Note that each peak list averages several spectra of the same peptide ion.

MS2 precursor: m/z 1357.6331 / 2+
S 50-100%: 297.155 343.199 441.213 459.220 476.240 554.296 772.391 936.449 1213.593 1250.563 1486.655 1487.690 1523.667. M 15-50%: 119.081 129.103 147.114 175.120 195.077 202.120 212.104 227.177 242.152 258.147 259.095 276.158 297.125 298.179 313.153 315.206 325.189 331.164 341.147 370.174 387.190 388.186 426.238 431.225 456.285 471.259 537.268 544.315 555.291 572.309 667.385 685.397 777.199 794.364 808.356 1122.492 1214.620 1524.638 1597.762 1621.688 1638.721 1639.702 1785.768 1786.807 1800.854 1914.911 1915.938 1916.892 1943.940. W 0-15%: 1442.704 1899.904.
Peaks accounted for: y1-H2O 129.10 | y1 147.11 | a2 202.12 | b2-H2O 212.10 | internal LI 227.18 | internal GAL 242.15 | y2-H2O 258.15 | y2 276.16 | internal PAQ 297.16 | b3-H2O 313.15 | b3 331.16 | internal TGAL 343.20 | b4-H2O 370.17 | b4 388.19 | a5 431.23 | b5-H2O 441.21 | b5 459.22 | a6 544.32 | b6-H2O 554.30 | b6-NH3 555.29 | b6 572.31 | b7-H2O 667.39 | b7 685.40 | y7 794.36 | y9 936.45 | y13 1250.56 | y16 1523.67 | y17-NH3 1621.69 | y17 1638.72 | y17 isotope 1639.70 | y18 1785.77
Top hit: TQTGALIMIFDSADGAADAAPAQAEEK and a sodium ion in place of a proton (+21.982 Da), position not fixed by the fragments
Confidence in the match: 0.99
Runners-up: n/a
Organism: Escherichia coli

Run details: The sample under study is from Escherichia coli. Ions fragmented via HCD.